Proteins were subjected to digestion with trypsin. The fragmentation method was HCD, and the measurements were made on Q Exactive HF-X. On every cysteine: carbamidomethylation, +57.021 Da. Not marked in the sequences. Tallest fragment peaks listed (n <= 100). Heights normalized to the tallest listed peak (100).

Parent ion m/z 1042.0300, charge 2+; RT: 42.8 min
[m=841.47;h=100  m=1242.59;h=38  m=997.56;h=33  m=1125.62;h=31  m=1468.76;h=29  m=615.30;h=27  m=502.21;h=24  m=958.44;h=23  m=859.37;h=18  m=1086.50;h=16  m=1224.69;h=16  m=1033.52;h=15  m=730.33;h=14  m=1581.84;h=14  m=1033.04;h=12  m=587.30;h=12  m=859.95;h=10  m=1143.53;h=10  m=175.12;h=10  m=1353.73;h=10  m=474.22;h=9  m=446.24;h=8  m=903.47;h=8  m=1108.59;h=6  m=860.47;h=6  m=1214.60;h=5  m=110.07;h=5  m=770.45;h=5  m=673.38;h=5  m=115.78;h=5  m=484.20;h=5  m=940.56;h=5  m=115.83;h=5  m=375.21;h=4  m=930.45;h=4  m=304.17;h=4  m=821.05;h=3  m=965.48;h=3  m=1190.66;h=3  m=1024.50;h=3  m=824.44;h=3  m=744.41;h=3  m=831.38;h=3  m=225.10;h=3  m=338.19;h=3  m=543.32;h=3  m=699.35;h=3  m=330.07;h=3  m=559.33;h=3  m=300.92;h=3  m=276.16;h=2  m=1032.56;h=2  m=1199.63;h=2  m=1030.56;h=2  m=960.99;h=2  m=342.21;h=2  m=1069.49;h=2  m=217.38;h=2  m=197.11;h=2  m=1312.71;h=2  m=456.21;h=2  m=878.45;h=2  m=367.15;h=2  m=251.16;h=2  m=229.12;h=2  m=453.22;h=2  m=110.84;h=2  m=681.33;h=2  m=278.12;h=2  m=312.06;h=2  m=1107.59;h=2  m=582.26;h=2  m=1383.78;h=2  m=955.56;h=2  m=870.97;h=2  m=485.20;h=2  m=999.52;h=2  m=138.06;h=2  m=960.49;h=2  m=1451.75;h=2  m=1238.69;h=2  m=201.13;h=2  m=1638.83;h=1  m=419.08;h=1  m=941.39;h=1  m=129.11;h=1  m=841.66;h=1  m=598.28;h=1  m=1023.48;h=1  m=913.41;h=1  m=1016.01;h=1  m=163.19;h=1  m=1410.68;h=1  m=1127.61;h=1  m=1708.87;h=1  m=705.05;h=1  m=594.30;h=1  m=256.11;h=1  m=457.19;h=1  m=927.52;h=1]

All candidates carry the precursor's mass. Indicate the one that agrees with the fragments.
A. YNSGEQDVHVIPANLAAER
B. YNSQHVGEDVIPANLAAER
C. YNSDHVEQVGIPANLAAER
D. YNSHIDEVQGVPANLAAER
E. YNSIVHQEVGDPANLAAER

D, i.e. YNSHIDEVQGVPANLAAER. Looking at matched b and y ions, we get 13 for A, 12 for B, 13 for C, 24 for D and 12 for E.

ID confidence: secure
Peak annotations:
110.07: immonium H
175.12: y1
197.11: int. SH-28
201.13: int. ID-28
225.10: int. SH
229.12: int. ID
251.16: int. HI
278.12: b2
304.17: y2
375.21: y3
446.24: y4
453.22: int. SHID
474.22: a4
484.20: b4-18
502.21: b4
559.33: y5
587.30: a5
615.30: b5
673.38: y6
730.33: b6
744.41: y7
824.44: y8-17
831.38: a7
841.47: y8
859.37: b7
859.95: y16^2
903.47: y17^2
930.45: a8
958.44: b8
997.56: y10
1033.52: parent-17^2
1086.50: b9
1108.59: y11-17
1125.62: y11
1143.53: b10
1214.60: a11
1224.69: y12
1242.59: b11
1353.73: y13
1410.68: b13
1468.76: y14
1581.84: y15